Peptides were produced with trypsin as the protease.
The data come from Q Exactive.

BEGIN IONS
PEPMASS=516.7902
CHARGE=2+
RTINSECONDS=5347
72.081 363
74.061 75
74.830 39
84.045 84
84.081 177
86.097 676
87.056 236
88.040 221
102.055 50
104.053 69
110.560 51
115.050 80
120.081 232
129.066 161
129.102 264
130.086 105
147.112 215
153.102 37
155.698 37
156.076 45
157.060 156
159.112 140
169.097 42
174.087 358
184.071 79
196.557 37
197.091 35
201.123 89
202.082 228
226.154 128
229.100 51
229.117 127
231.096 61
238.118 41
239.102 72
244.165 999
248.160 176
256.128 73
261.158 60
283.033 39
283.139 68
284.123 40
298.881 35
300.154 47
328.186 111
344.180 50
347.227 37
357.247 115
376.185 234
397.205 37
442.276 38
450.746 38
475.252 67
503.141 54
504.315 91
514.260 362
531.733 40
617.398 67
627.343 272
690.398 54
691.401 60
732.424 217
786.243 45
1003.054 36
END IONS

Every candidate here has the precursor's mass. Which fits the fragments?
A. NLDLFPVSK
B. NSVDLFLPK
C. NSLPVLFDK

Answer: B

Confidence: 99%
Annotation:
72.081 immonium V
84.081 immonium K-NH3
86.097 immonium L/I
87.056 a1+
88.040 immonium D
120.081 immonium F
129.102 y1-H2O+
130.086 y1-NH3+
147.112 y1+
174.087 a2+
184.071 b2-H2O+
201.123 int(DL-CO)
202.082 b2+
226.154 y2-H2O+
229.117 int(DL)
244.165 y2+
261.158 int(LF)
283.139 b3-H2O+
284.123 b3-NH3+
328.186 int(VDL)
357.247 y3+
376.185 int(DLF)
475.252 int(VDLF)
504.315 y4+
617.398 y5+
732.424 y6+